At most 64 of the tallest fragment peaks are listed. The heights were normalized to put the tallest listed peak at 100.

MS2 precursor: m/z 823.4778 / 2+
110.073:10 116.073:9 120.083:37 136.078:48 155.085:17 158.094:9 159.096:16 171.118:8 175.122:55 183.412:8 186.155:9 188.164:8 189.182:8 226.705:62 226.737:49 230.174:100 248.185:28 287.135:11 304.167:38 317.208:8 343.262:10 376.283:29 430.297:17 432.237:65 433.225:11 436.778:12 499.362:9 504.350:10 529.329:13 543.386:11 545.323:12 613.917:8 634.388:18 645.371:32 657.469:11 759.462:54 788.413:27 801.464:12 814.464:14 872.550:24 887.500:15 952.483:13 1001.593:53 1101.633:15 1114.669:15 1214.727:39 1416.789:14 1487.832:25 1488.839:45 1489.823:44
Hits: {"[TMT6plex]-SDITLIELVEER": "99%"}
Modifications: a TMT 6/10/11-plex tag on the N-terminus
Precursor error: +16.6 ppm
Intensity explained: 45%
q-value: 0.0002
Measured neutral mass: 1644.941 Da
Marked peaks: 230.174 is cleaved tag, 432.237 is b2, 175.122 is y1, 759.462 is b5, 1001.593 is b7, 1214.727 is y10, 304.167 is y2, 645.371 is y5, 872.550 is b6, 1101.633 is y9, 887.500 is y7, 1114.669 is b8, 814.464 is p-18^2, 545.323 is b3, 158.094 is y1-17, 317.208 is b1

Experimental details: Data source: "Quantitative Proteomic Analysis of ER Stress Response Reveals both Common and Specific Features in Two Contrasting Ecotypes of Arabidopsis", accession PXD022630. Organism of origin: Arabidopsis thaliana. Sample conditions: material: whole seedlings. Proteolysis: trypsin. Instrument: Q Exactive (fragmentation by HCD).